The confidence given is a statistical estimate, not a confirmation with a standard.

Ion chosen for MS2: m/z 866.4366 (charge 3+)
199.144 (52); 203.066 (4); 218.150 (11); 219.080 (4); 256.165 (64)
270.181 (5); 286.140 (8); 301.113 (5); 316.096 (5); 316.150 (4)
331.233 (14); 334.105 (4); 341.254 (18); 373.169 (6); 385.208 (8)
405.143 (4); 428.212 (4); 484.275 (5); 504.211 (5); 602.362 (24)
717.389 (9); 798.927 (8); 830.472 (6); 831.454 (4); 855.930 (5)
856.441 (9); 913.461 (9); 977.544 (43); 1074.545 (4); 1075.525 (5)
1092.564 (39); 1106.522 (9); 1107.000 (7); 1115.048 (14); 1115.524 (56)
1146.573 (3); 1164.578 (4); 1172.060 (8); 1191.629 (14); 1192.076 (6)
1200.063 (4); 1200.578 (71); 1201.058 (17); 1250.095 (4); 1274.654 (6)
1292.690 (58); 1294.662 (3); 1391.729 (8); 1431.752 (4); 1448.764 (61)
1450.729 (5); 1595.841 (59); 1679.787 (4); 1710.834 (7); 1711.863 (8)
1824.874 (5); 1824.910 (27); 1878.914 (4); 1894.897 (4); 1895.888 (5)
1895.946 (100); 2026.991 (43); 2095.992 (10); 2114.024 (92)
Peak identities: 218.150: y2 +AK | 331.233: y3 +L | 602.362: y5 +RD | 717.389: y6 +D | 830.472: y7 +L | 977.544: y8 +F | 1092.564: y9 +D | 1191.629: y10 +V | 1292.690: y11 +T | 1448.764: y13 +GV | 1595.841: y14 +F | 855.930: y15²⁺ +D | 1824.910: y16 +N | 1895.946: y17 +A | 2026.991: y18 +M | 2114.024: y19 +S | 199.144: b2 +VV | 256.165: b3 +G | 484.275: b5 +LD | 1074.545: y9-H2O | 1431.752: y13-NH3 | 1878.914: y17-NH3 | 2095.992: y19-H2O | 1106.522: y20-NH3²⁺ | 203.066: int DS | 219.080: int SM | 270.181: int VGL | 286.140: int GLD | 301.113: int AND | 316.096: int DSM-H2O | 316.150: int LDS | 334.105: int DSM | 373.169: int GLDS | 385.208: int VGLD | 405.143: int DSMA
Peptide call: VVGLDSMANDFGVTVDFLDRDLAK (0.99)
Calculated monoisotopic mass: 2596.2843 Da
Precursor error: +1.4 ppm
Intensity explained: 72%
Species: Sordaria macrospora
Precursor neutral mass: 2596.288 Da

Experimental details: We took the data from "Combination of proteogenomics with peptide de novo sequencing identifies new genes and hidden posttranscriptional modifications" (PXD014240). Derived from Sordaria macrospora. Conditions of this sample: strain: R19027 (wild type); genotype: wild type; genome: PRJNA391581; material: mycelium; time: 7 days; medium: BMM liquid medium; method: trypsin digestion, pH 8. Protease used: trypsin.